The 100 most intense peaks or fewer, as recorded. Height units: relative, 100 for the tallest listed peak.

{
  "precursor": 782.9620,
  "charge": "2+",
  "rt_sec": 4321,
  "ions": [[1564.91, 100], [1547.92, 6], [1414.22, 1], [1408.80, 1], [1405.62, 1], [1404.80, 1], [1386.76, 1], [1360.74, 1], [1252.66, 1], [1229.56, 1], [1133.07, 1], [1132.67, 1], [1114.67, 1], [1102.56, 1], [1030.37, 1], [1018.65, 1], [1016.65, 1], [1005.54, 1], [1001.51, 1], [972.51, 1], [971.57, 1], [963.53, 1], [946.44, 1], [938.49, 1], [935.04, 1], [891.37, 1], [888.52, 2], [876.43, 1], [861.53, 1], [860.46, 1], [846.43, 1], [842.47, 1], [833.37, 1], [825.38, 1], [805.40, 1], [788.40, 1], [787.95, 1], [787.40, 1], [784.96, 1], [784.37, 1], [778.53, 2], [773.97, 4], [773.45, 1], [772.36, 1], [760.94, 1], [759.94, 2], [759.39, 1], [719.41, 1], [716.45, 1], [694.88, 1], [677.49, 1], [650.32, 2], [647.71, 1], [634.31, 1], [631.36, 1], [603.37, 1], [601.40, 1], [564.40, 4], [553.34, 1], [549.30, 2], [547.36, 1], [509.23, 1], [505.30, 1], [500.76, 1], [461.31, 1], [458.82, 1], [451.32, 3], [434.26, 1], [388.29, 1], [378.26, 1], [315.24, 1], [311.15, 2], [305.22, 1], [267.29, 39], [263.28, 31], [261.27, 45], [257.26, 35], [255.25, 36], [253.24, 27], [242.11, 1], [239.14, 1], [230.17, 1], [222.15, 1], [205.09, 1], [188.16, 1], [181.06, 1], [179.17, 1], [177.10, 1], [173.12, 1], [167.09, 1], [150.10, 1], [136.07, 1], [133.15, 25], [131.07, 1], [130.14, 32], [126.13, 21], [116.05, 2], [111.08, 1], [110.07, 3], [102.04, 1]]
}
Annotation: 110.07 Imm-H; 126.13 tag reporter; 130.14 tag reporter; 133.15 tag reporter; 305.22 tag ion; 434.26 b1; 451.32 y1; 564.40 y2; 650.32 b3; 677.49 y3; 759.39 a4; 773.97 precursor-18^2; 778.53 y4; 787.40 b4; 788.40 b4 13C; 1001.51 b6; 1016.65 y6; 1564.91 precursor
Best hit: [+304.2071]-EDTHTLLK[+304.2071]
Confidence: 90%
PTMs: a TMTpro tag on the N-terminus and a TMTpro tag on K8; Elemental formula: C57[13C]14H119N13[15N]4O21; Monoisotopic mass: 1563.9118 Da; Mass error: -1.5 ppm; Bonds covered: 7 of 7; Neutral mass: 1563.909 Da; Residues the ladder does not order: none

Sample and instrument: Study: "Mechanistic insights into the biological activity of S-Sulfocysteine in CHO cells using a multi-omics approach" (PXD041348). This one is from Cricetulus griseus. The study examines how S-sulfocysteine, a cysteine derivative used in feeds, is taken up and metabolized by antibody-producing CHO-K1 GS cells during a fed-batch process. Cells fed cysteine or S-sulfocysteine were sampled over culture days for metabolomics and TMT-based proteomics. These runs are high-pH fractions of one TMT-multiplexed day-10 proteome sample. Recorded for this sample: run type: fraction series; strain: CHO-K1 GS; material: cells; extract: tryptic peptides, high pH reversed-phase fraction; fraction: fraction 2. Peptides were generated by digestion with trypsin. Recorded on timsTOF Pro.